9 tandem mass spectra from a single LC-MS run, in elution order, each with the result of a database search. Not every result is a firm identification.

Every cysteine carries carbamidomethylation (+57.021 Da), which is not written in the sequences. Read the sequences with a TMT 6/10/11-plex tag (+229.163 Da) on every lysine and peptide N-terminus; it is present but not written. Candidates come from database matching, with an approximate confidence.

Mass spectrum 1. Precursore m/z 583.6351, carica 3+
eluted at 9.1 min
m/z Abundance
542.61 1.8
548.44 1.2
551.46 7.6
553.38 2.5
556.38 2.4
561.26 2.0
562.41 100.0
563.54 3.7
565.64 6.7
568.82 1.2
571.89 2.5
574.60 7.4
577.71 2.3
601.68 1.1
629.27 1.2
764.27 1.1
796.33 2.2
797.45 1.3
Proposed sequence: none found

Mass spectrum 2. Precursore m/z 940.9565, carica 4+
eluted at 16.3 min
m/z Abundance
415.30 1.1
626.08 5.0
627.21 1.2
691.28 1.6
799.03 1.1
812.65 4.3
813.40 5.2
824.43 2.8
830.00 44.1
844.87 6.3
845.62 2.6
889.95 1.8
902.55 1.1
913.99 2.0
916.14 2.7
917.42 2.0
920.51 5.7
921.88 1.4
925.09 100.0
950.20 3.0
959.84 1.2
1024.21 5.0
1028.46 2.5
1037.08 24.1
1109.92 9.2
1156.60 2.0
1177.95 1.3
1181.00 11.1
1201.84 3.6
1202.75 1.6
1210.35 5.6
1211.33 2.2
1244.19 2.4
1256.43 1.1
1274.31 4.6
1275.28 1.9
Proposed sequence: GM[Oxidation]P[Oxidation]GSPGGP[Oxidation]GSDGKPGPP[Oxidation]GSQGESGRP[Oxidation]GPP[Oxidation]GPSGPR - very low, 30%
Ion assignments: 830.00 y24 3+ | 844.87 b14 2+ | 916.14 y27 3+ | 950.20 y10 | 1024.21 y31 3+ | 1037.08 y22 2+ | 1109.92 y34 3+ or b32-H2O 3+ | 1244.19 y24 2+ | 1274.31 b12 | 1275.28 b12 isotope

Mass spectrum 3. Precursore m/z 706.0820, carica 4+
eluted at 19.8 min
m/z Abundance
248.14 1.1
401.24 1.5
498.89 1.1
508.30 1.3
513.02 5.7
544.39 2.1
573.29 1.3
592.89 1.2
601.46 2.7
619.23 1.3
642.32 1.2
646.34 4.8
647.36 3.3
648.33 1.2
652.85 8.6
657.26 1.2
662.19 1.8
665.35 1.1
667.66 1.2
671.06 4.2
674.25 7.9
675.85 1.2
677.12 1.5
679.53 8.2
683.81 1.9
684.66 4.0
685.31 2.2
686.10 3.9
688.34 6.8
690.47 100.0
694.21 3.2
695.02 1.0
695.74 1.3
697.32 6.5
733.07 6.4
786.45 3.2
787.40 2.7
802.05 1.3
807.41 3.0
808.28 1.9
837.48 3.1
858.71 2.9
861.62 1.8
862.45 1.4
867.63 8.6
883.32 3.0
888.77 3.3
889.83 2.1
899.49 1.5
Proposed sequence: GDGDSGRSQ[Deamidated]REGQGEGETQEAAAAAR as its M+1 isotope - very low, 25%; else GDGDSGRSQREGQGEGETQEAAAAAR as its M+2 isotope - very low, 15%; else GDGDSGRSQREGQ[Deamidated]GEGETQEAAAAAR as its M+1 isotope - very low, 5%
The 1 Da shift has two readings: isotope or deamidation.
Ion assignments for the leading candidate: 679.53 b11-H2O 2+ | 688.34 b11 2+ | 690.47 a6

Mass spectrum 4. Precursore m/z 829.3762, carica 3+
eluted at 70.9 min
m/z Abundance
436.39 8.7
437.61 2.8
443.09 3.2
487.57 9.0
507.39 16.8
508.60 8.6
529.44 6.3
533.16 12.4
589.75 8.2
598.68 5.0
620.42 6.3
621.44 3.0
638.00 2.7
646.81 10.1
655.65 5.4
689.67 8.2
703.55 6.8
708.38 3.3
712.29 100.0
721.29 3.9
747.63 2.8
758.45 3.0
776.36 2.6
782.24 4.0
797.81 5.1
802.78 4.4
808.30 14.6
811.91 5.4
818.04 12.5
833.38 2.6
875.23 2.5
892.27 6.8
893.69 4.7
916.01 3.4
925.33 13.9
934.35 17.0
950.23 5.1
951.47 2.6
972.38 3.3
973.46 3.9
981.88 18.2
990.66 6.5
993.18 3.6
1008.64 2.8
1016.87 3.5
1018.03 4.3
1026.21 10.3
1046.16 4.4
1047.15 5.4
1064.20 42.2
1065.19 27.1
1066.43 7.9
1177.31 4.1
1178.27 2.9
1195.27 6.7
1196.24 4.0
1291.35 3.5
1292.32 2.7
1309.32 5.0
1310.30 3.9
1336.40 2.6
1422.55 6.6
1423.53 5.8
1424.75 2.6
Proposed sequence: EGICGSCAMNIN[Deamidated]GGNTLACTR - medium, 65%; else EGICGSCAMNINGGN[Deamidated]TLACTR - very low, 15%; else EGICGSCAMN[Deamidated]INGGNTLACTR - very low, 10%
The doubt is over which residue is modified.
Taxon: Homo sapiens
Ion assignments for the leading candidate: 436.39 y3 | 507.39 y4 | 533.16 y10 2+ or b8 2+ | 589.75 y11 2+ | 620.42 y5 | 621.44 y5 isotope | 712.29 y13 2+ or b11 2+ | 721.29 y6 | 797.81 b13 2+ | 833.38 b6 | 892.27 y8 | 925.33 b16-H2O 2+ or b16-NH3 2+ | 934.35 b16 2+ | 981.88 b17-H2O 2+ or b17-NH3 2+ | 1026.21 b18 2+

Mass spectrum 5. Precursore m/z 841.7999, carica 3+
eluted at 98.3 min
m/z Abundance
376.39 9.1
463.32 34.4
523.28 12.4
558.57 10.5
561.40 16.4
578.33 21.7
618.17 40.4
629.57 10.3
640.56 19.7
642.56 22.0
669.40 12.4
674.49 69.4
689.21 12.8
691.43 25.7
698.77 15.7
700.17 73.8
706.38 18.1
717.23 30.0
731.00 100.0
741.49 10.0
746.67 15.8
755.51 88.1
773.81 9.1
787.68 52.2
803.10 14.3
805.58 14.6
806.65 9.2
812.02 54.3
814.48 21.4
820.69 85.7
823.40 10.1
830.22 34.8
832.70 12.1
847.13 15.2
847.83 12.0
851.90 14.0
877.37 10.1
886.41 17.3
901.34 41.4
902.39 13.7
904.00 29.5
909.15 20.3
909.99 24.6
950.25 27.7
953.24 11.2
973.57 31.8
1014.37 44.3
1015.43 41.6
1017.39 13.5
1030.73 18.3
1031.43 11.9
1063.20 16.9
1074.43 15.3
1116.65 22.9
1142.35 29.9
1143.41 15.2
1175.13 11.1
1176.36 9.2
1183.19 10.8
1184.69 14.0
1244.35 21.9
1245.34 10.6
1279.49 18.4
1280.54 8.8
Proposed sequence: KM[Oxidation]EEEILLLEDQN[Deamidated]SK - high, 98%
PTMs: oxidation on M2 and deamidation on N13; Taxon: Homo sapiens
Ion assignments: 376.39 y1 | 463.32 y2 | 561.40 b5 2+ or y3-NH3 | 578.33 y3 | 618.17 b6 2+ | 674.49 b7 2+ | 706.38 y4 | 731.00 b8 2+ | 787.68 b9 2+ | 851.90 b10 2+ | 909.99 b11 2+ | 973.57 b12 2+ | 1031.43 b13 2+ | 1074.43 b14 2+

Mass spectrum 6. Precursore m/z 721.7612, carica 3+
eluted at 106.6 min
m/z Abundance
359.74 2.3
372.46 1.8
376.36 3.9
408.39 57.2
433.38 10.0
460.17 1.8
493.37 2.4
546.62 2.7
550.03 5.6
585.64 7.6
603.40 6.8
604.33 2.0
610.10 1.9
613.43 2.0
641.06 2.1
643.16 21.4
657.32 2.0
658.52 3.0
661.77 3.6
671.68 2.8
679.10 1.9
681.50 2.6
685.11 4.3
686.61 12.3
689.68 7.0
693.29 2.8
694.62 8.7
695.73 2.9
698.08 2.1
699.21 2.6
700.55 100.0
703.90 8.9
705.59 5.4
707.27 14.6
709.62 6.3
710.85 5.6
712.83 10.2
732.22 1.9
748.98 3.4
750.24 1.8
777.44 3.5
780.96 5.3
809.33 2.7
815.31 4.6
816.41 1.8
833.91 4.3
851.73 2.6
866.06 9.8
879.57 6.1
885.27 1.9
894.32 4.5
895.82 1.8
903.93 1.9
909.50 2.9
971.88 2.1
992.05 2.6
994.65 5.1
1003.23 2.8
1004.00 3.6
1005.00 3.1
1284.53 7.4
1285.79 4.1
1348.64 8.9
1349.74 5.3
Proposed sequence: KLN[Deamidated]GILADEM[Oxidation]GLGK - high, 98%
PTMs: deamidation on N3 and oxidation on M10; Taxon: Homo sapiens
Ion assignments: 376.36 y1 | 408.39 b3 2+ | 433.38 y2 | 493.37 b5 2+ | 550.03 b6 2+ | 603.40 y4 | 604.33 y4 isotope | 643.16 b8 2+ | 700.55 b2 | 707.27 b9 2+ | 780.96 b10 2+ | 866.06 b12 2+ | 879.57 y6 | 994.65 y7 | 1348.64 y11 | 1349.74 y11 isotope

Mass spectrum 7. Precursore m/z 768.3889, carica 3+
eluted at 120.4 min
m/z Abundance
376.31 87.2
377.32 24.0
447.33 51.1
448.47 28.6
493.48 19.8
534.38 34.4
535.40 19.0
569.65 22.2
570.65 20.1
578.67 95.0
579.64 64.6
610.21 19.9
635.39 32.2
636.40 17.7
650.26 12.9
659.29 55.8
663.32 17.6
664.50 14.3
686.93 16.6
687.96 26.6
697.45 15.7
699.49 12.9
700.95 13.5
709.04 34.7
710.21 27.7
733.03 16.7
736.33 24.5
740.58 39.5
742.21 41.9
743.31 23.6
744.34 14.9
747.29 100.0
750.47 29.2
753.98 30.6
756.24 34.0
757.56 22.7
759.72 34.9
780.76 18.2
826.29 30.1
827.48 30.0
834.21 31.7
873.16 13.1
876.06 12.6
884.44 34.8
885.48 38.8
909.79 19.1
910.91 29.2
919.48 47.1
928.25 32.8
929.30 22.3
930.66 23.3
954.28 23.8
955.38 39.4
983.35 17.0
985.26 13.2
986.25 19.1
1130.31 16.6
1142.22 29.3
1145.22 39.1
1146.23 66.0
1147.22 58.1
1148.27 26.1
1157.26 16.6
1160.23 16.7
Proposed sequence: MPSDSESSSSLSSVGTTGK as its M+1 isotope - very low, 15%; else TPGTGGSPQGSFADGQPAERR as its M+1 isotope - very low, 5%
The fragments do not clearly separate these candidates.
Ion assignments for the leading candidate: 376.31 y1 | 377.32 y1 isotope | 534.38 y3 | 569.65 b9 2+ | 635.39 y4 | 636.40 y4 isotope | 747.29 b5 | 756.24 b13 2+ | 834.21 b15 2+

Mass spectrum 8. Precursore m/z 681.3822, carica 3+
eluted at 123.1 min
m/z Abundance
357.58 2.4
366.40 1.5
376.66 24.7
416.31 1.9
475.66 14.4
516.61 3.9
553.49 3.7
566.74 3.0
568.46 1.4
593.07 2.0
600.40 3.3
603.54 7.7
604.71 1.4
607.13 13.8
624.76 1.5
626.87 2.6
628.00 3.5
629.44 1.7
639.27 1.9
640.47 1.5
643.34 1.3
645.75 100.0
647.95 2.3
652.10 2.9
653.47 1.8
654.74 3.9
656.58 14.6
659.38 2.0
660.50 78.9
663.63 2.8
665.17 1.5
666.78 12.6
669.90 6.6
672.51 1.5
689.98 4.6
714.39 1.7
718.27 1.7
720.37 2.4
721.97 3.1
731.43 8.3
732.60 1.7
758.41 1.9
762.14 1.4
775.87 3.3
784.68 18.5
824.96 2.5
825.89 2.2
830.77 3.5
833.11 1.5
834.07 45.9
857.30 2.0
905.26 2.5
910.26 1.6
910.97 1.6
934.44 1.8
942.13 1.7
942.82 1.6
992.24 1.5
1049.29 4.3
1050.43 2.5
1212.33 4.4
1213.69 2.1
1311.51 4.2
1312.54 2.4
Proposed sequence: TLGQEFSGYVQQVK - fairly high, 90%
PTMs: only the fixed ones; Taxon: Homo sapiens
Ion assignments: 376.66 y1 | 475.66 y2 | 603.54 y3 | 604.71 y3 isotope | 607.13 b9 2+ | 656.58 b10 2+ | 720.37 b11 2+ | 731.43 y4 | 732.60 y4 isotope | 784.68 b12 2+ | 824.96 b13-H2O 2+ | 830.77 y5 | 834.07 b13 2+

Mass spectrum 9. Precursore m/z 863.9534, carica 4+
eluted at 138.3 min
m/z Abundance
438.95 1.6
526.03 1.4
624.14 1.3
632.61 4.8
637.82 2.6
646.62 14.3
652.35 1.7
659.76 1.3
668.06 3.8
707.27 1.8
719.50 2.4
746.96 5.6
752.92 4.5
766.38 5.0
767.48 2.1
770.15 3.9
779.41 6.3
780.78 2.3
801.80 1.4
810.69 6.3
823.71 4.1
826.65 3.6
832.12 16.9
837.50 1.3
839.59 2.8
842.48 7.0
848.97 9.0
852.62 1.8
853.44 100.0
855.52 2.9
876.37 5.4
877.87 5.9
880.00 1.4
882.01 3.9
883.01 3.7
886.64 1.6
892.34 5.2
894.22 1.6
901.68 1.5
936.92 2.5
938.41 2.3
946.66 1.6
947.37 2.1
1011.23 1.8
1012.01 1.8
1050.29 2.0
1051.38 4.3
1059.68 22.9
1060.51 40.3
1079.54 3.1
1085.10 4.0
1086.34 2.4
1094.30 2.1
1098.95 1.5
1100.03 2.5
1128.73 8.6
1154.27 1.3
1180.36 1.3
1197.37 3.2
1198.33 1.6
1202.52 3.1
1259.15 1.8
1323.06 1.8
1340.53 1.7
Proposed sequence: TGTYRQ[Deamidated]LFHPEQLITGKEDAANNYAR - low, 60%; else TGTYRQLFHPEQ[Deamidated]LITGKEDAANNYAR - very low, 15%; else TGTYR[Deamidated]QLFHPEQLITGKEDAANNYAR - very low, 15%
The doubt is over which residue is modified.
Ion assignments for the leading candidate: 719.50 y11 2+ | 779.41 y7 | 826.65 y13 2+ | 876.37 y8-H2O | 1060.51 y17 2+ | 1128.73 y18 2+

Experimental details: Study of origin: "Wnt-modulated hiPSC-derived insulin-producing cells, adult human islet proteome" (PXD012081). Sampled organism(s): Homo sapiens. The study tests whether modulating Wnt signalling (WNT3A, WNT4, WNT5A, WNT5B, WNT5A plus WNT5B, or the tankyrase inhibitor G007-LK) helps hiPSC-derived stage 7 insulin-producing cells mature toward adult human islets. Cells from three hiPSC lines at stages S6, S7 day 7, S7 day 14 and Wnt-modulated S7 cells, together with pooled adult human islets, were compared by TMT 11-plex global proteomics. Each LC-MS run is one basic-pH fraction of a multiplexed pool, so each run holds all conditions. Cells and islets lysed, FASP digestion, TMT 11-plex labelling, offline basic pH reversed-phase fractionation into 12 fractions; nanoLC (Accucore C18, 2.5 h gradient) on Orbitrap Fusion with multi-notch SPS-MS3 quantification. Experimental condition: run type: fraction series; material: hiPSC-derived pancreatic endocrine cells and adult pancreatic islets (mixed in TMT pool); extract: basic pH reversed-phase peptide fraction. Proteins were digested with trypsin. Peptides were fragmented with CID and the spectra were recorded on Orbitrap Fusion. Low-resolution MS/MS; allow 0.5 m/z on fragment masses.